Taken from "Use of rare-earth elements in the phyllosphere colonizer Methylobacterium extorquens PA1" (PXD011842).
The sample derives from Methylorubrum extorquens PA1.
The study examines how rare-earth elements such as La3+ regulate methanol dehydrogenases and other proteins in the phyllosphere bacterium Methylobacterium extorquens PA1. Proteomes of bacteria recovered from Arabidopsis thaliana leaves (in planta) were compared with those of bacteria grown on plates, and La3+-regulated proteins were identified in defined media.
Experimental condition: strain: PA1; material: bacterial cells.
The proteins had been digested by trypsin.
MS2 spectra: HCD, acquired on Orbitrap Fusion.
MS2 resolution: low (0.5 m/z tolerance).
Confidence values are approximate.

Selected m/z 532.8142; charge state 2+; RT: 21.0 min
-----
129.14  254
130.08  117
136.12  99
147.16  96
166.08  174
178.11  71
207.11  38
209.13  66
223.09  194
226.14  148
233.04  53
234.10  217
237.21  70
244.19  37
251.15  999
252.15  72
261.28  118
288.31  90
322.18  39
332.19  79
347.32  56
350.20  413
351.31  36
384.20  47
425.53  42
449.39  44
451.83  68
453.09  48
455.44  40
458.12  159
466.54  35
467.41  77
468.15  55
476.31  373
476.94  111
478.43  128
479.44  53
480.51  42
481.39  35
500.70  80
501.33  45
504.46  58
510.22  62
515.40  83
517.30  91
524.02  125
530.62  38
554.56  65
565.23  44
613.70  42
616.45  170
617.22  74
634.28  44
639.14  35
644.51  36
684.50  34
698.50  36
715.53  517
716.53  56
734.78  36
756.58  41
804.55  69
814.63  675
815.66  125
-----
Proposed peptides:
* LHVVVNAANK	99%
Elemental formula: C47H81N15O13 | Precursor error: +0.0 ppm | Matched intensity: 59% | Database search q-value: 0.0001 | Source protein: aminomethyltransferase (gcvT, A0A2N9AXB7) | Residues: 131-140 | Taxon: Methylorubrum extorquens | Precursor neutral mass: 1063.614 Da | Residues whose order the peaks leave open: N6-A8
What each peak is:
129.14 y1-H2O
147.16 y1
223.09 a2
233.04 b2-H2O
244.19 y2-NH3
251.15 b2
261.28 y2
322.18 a3
350.20 b3
351.31 b3 isotope
449.39 b4
476.31 y9++
517.30 y5
524.02 parent-H2O++
616.45 y6
644.51 b6-H2O
698.50 y7-NH3
715.53 y7
804.55 b8
814.63 y8
815.66 y8 isotope